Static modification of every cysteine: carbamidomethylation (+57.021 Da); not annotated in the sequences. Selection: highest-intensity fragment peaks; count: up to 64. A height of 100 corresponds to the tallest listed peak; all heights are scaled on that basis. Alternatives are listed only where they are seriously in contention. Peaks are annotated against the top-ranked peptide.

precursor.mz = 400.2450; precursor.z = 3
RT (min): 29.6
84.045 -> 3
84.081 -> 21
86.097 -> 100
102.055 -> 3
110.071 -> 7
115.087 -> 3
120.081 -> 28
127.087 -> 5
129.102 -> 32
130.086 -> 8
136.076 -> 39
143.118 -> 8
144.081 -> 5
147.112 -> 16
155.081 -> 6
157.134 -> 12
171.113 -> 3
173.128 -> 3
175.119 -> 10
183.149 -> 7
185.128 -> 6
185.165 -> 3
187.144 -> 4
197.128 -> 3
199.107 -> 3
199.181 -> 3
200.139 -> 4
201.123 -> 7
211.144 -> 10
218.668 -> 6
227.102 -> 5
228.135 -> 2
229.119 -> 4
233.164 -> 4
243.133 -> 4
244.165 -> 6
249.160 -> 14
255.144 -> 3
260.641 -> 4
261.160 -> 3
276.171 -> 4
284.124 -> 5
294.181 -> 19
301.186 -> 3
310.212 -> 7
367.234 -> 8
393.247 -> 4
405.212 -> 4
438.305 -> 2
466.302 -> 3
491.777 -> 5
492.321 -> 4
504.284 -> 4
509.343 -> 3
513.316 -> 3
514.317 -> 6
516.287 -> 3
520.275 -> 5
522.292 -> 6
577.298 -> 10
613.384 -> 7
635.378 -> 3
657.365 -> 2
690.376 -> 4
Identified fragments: {"imm. E-H2O": 84.05, "imm. K-NH3": 84.08, "imm. L/I": 86.10, "imm. E": 102.06, "imm. F": 120.08, "GP-CO internal": 127.09, "y1-H2O+": 129.10, "y1-NH3+": 130.09, "LG-CO internal": 143.12, "y1+": 147.11, "GP internal": 155.08, "LG internal": 171.11, "PL-CO internal": 183.15, "b4-NH3++": 197.13, "PE-CO internal": 199.11, "b2+": 200.14, "PL internal": 211.14, "PE internal": 227.10, "y4++": 260.64, "y2-H2O+": 276.17, "GPE internal": 284.12, "y2+": 294.18, "PLV internal": 310.21, "VLGP internal": 367.23, "b4-NH3+": 393.25, "y3-H2O+": 405.21, "KPLV internal": 438.31, "b5-NH3+": 492.32, "b5+": 509.34, "y4+": 520.28, "y5+": 577.30, "y6+": 690.38}
Putative peptide: AKPLVLGPEFK
Estimated probability: 0.99
Close rivals: none close
Molecular formula: C58H95N13O14; Calculated monoisotopic mass: 1197.7121 Da; Error: +0.9 ppm; Bond coverage: 6 of 10; Measured neutral mass: 1197.713 Da; Residues the ladder does not order: A1-K2, P3-V5, P8-E9

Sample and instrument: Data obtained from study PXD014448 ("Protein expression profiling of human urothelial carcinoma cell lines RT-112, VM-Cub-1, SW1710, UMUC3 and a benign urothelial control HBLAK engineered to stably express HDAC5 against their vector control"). The sample originates from Homo sapiens. For digestion, trypsin was used. The instrument was Q Exactive, and the fragmentation method was HCD.